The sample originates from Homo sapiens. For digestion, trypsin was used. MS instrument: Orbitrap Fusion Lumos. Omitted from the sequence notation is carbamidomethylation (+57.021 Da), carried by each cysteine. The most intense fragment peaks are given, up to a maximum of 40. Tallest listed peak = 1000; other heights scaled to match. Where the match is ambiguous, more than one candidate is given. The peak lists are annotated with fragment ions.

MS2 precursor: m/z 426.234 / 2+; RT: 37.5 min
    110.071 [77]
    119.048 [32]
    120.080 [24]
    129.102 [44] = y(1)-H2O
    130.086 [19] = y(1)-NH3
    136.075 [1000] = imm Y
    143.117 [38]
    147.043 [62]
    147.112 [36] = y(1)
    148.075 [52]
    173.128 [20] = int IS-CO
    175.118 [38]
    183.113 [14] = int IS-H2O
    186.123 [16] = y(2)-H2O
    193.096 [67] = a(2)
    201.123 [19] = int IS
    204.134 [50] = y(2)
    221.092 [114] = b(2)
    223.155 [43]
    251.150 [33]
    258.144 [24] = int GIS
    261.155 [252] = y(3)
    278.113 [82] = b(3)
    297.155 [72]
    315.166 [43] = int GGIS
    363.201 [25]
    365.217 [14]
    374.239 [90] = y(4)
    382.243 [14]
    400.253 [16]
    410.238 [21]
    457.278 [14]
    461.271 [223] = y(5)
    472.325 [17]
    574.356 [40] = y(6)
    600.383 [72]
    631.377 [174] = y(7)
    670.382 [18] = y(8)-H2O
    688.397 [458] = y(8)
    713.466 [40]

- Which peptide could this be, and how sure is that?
  YGGISIGGK
Confidence in the match: secure, 99%

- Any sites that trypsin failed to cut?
  No site was missed.

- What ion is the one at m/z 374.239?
  Ion y(4) is the peak at m/z 374.239: the last 4 residues (IGGK), charge 1+.